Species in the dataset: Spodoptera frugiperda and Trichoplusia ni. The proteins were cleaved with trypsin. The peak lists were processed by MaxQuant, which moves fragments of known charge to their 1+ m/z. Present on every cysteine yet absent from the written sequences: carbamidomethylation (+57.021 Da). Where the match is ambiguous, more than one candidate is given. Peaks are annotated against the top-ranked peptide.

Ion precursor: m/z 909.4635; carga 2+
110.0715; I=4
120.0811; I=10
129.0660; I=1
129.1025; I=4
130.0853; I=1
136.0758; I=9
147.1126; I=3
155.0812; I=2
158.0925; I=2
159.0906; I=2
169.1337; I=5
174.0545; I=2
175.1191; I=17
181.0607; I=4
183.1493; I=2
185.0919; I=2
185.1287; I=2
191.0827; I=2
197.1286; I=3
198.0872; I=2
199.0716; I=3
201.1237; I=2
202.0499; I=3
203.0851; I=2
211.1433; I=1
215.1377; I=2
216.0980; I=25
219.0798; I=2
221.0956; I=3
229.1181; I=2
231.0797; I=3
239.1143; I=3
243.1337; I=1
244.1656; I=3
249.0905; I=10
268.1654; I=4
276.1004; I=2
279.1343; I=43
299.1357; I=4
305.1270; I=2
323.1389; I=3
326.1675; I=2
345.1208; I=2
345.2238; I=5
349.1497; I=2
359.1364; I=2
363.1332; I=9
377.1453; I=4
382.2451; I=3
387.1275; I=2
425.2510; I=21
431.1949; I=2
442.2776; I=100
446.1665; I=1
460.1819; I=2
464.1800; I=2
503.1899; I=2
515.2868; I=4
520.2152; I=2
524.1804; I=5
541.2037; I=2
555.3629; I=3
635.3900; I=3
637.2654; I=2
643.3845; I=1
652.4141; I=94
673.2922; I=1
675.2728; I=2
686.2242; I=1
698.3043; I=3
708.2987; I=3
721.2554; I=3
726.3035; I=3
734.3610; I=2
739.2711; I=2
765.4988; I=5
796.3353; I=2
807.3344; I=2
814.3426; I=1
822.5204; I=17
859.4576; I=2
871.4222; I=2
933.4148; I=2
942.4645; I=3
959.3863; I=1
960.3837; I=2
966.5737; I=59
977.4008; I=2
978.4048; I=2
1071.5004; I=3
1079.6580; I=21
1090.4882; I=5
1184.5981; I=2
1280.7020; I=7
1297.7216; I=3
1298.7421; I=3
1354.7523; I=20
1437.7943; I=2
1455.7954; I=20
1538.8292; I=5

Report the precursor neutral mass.
1816.912 Da, the result of (m/z minus 1.00728) times 2.

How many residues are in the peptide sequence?
17 residues long.

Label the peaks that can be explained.
155.08 is internal-PG | 158.09 is y1-NH3 | 159.09 is imm(W) | 175.12 is y1 | 183.15 is internal-IP-CO | 198.09 is b2-H2O | 199.07 is b2-NH3 | 211.14 is internal-IP | 216.10 is b2 | 221.10 is internal-M(ox)T-CO | 231.08 is internal-M(ox)T-H2O | 249.09 is internal-M(ox)T | 268.17 is internal-GIP | 276.10 is internal-QM(ox) | 299.14 is b3-CH4SO | 345.12 is b3-H2O | 345.22 is y3 | 359.14 is internal-TGW(diox)-H2O | 363.13 is b3 | 377.15 is internal-TGW(diox) | 425.25 is y4-NH3 | 442.28 is y4 | 446.17 is b4-H2O | 464.18 is b4 | 503.19 is b5-H2O | 524.18 is internal-M(ox)TGW(diox) | 555.36 is y5 | 635.39 is y6-NH3 | 652.41 is y6 | 675.27 is b6-CH4SO | 721.26 is b6-H2O | 739.27 is b6 | 765.50 is y7 | 822.52 is y8 | 966.57 is y10 | 978.40 is b9-H2O | 1079.66 is y11 | 1280.70 is y12-NH3 | 1297.72 is y12 | 1354.75 is y13 | 1437.79 is y14-H2O | 1455.80 is y14 | 1538.83 is y15-CH4SO

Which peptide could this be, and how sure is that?
SQM(ox)TGW(diox)LGSGIPIPGLR - fairly confident

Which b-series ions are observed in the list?
b2, b3, b4 and b6.

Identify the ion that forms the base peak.
You are looking at y4 at m/z 442.2776, which corresponds to the last 4 residues (PGLR), charge 1+.

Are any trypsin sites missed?
No site was missed.